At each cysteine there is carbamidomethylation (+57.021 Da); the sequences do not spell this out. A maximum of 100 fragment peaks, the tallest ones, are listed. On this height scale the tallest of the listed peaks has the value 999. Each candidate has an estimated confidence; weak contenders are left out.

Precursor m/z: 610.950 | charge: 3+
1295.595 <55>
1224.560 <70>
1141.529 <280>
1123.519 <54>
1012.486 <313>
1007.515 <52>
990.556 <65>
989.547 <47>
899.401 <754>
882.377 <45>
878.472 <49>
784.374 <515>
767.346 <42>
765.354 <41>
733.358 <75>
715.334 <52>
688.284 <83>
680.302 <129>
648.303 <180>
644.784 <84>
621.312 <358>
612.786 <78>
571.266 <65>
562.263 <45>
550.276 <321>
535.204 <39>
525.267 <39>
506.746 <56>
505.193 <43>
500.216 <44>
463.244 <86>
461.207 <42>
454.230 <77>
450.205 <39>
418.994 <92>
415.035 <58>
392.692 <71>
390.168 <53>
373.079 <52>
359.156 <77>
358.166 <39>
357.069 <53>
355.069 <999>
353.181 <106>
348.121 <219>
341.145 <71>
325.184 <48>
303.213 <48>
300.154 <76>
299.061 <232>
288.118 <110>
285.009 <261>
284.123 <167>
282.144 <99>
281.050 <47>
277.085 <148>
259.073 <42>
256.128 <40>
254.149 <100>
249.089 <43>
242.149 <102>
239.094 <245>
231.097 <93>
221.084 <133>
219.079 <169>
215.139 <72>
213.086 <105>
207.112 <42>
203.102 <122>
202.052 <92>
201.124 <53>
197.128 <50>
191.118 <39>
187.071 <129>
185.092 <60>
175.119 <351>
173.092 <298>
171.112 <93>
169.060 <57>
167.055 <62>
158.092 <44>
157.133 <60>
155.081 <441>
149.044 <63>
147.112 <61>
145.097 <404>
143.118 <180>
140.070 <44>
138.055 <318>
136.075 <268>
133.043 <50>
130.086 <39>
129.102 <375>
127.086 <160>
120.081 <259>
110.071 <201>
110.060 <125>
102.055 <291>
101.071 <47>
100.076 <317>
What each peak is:
| m/z | ion |
|---|---|
| 175.12 | y1 +R |
| 303.21 | y2 +K |
| 463.24 | y3 +C |
| 550.28 | y4 +S |
| 621.31 | y5 +A |
| 784.37 | y6 +Y |
| 392.69 | y6++ |
| 899.40 | y7 +D |
| 450.21 | y7++ |
| 1012.49 | y8 +I |
| 506.75 | y8++ |
| 1141.53 | y9 +E |
| 571.27 | y9++ |
| 644.78 | y10++ +M[+15.9949] |
| 680.30 | y11++ +A |
| 765.35 | y13++ +GI |
| 173.09 | b2 +AT |
| 359.16 | b4 +EG |
| 158.09 | y1-NH3 |
| 767.35 | y6-NH3 |
| 882.38 | y7-NH3 |
| 1123.52 | y9-H2O |
| 562.26 | y9-H2O++ |
| 1224.56 | y10-CH4SO |
| 612.79 | y10-CH4SO++ |
| 1295.60 | y11-CH4SO |
| 648.30 | y11-CH4SO++ |
| 733.36 | y13-CH4SO++ |
| 155.08 | b2-H2O |
| 284.12 | b3-H2O |
| 341.15 | b4-H2O |
| 454.23 | b5-H2O |
| 525.27 | b6-H2O |
| 145.10 | a2 |
| 143.12 | GI-CO internal |
| 169.06 | EG-H2O internal |
| 171.11 | GI internal |
| 187.07 | EG internal |
| 203.10 | TE-CO internal |
| 213.09 | TE-H2O internal |
| 219.08 | AM[+15.9949] internal |
| 231.10 | TE internal |
| 242.15 | GIA internal |
| 249.09 | M[+15.9949]E-CO internal |
| 259.07 | M[+15.9949]E-H2O internal |
| 277.09 | M[+15.9949]E internal |
| 282.14 | EGI-H2O internal |
| 288.12 | TEG internal |
| 300.15 | EGI internal |
| 348.12 | AM[+15.9949]E internal |
| 390.17 | M[+15.9949]EI internal |
| 461.21 | IAM[+15.9949]E internal |
| 505.19 | M[+15.9949]EID internal |
| 102.06 | imm(E) |
| 133.04 | imm(C(cam)) |
| 136.08 | imm(Y) |
ID: ATEGIAM[+15.9949]EIDYASCKR [firm]
PTMs: oxidation on M7
Formula: C75H123N21O28S2
Backbone bonds with an ion: 14 of 15
Observed mass: 1829.828 Da

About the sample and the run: The biological source of the sample is Homo sapiens. The sample: material: peripheral blood mononuclear cells; treatment: inflammatory stimulation; extract: nuclear proteins; method: Q Exactive LC-MS/MS. The digestion used trypsin. MS/MS fragmentation: HCD.